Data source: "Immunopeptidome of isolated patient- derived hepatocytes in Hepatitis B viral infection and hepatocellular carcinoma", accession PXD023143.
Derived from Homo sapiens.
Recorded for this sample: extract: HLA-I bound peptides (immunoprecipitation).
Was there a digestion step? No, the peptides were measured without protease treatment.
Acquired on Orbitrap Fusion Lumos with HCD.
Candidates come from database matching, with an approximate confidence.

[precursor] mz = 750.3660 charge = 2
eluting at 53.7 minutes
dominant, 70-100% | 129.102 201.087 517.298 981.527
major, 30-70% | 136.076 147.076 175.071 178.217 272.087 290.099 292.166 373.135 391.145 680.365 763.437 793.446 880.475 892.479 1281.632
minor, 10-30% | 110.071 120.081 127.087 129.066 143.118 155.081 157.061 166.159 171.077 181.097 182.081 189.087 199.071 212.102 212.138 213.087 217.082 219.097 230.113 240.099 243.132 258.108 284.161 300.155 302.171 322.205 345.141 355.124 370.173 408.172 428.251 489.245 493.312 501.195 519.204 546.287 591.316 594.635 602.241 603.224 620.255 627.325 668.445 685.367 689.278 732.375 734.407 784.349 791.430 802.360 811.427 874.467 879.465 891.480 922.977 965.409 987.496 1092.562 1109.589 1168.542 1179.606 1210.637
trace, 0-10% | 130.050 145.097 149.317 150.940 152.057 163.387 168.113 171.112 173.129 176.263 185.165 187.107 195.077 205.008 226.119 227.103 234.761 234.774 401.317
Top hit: SSDTQTSLYKGLEA
ID confidence: 99%
Lower-ranked matches: none in contention
Elemental formula: C63H102N16O26
Theoretical neutral mass: 1498.7151 Da
Error: +1.6 ppm
Protein: Hydroxymethylglutaryl-CoA synthase, mitochondrial (HMGCS2, P54868)
Species: Homo sapiens
Measured neutral mass: 1498.717 Da
Residues the ladder does not order: K10-G11, E13-A14
Peak assignments: 136.08 Imm-Y, 143.12 GL-CO internal, 147.08 a2, 157.06 b2-H2O, 171.08 TS-H2O internal, 171.11 GL internal, 175.07 b2, 189.09 TS internal, 199.07 DT-H2O internal, 201.09 y2-H2O, 212.10 TQ-H2O internal, 217.08 DT internal, 219.10 y2, 230.11 TQ internal, 243.13 LE internal, 272.09 b3-H2O, 284.16 TSL-H2O internal, 290.10 b3, 292.17 YK internal, 300.16 GLE internal, 302.17 TSL internal, 345.14 DTQ internal, 373.14 b4-H2O, 391.15 b4, 428.25 KGLE internal, 501.20 b5-H2O, 517.30 y5, 519.20 b5, 546.29 y10-H2O²⁺, 602.24 b6-H2O, 603.22 b6-NH3, 620.26 b6, 680.37 y6, 689.28 b7-H2O, 793.45 y7, 802.36 b8-H2O, 880.48 y8, 981.53 y9, 1092.56 y10-NH3, 1109.59 y10, 1168.54 b11, 1210.64 y11, 1281.63 b12